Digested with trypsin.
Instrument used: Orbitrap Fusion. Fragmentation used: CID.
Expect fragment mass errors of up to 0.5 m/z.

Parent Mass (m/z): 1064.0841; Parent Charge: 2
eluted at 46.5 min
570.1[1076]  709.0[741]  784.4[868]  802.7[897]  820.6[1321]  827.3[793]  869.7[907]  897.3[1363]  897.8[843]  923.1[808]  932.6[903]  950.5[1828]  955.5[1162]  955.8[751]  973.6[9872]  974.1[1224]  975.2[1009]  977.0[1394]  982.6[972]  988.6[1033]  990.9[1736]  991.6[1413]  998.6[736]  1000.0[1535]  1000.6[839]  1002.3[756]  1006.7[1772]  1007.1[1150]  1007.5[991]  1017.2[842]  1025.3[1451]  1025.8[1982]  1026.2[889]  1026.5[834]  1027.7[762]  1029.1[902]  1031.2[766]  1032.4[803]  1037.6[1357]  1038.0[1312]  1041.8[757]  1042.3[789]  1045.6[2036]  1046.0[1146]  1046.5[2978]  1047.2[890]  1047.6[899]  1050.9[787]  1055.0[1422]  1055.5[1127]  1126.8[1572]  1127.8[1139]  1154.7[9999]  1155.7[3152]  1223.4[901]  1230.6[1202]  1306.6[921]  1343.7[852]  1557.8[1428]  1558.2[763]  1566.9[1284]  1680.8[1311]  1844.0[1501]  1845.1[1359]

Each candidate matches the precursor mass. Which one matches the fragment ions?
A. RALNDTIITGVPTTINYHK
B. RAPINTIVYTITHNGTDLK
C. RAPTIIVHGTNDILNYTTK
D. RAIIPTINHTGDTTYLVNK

Choose A, RALNDTIITGVPTTINYHK.

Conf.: high, 99%
Annotated peaks: 570.1 is b5; 784.4 is b7; 897.3 is b8; 950.5 is y17++; 955.5 is y8-H2O; 973.6 is y8; 998.6 is b9; 1037.6 is b10-H2O; 1055.0 is precursor-H2O++; 1154.7 is b11; 1155.7 is b11 isotope; 1230.6 is y11; 1343.7 is y12; 1557.8 is y14; 1566.9 is b15; 1680.8 is b16; 1844.0 is b17; 1845.1 is b17 isotope